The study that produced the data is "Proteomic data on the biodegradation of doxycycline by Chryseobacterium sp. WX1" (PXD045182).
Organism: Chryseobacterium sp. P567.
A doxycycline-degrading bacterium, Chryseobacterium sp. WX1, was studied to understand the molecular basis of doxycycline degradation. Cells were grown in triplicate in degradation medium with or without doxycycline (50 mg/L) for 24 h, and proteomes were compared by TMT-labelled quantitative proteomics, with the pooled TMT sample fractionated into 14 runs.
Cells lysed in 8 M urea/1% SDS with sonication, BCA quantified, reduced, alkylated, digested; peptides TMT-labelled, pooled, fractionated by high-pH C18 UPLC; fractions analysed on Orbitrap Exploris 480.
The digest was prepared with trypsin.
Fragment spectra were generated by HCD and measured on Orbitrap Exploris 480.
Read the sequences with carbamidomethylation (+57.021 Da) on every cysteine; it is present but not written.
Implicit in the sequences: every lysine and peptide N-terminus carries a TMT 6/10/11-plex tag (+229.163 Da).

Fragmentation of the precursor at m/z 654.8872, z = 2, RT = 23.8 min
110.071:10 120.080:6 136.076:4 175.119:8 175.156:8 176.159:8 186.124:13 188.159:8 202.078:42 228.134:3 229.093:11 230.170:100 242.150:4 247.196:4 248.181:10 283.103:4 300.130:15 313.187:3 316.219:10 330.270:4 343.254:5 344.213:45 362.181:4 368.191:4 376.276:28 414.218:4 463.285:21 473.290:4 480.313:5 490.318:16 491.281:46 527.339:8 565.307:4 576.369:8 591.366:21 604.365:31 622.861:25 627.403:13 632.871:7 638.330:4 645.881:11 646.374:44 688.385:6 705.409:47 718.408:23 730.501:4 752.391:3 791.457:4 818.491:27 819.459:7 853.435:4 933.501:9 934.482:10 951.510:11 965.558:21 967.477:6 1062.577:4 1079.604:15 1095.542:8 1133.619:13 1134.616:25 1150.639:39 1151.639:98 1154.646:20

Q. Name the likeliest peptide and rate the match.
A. NFINTNK (confidence 0.99)

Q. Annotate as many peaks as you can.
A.
- y1, 376.276
- y2, 490.318
- y3, 591.366
- y4, 705.409
- y5, 818.491
- y6, 965.558
- b1, 344.213
- b2, 491.281
- b3, 604.365
- b4, 718.408
- b5, 819.459
- b6, 933.501
- y2-NH3, 473.290
- y4-NH3, 688.385
- a1, 316.219
- a2, 463.285
- a3, 576.369
- a5, 791.457
- p-H2O^2, 645.881
- p-NH3^2, 646.374
- internal IN, 228.134
- immonium F, 120.080
- cleaved tag, 230.170

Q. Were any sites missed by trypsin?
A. No site was missed.

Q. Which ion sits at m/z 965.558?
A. The peak at m/z 965.558 comes from y6, that is, the last 6 residues (FINTNK), charge 1+.

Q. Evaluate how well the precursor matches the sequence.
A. Taking 654.8874 as the calculated m/z, the error equals -0.4 ppm.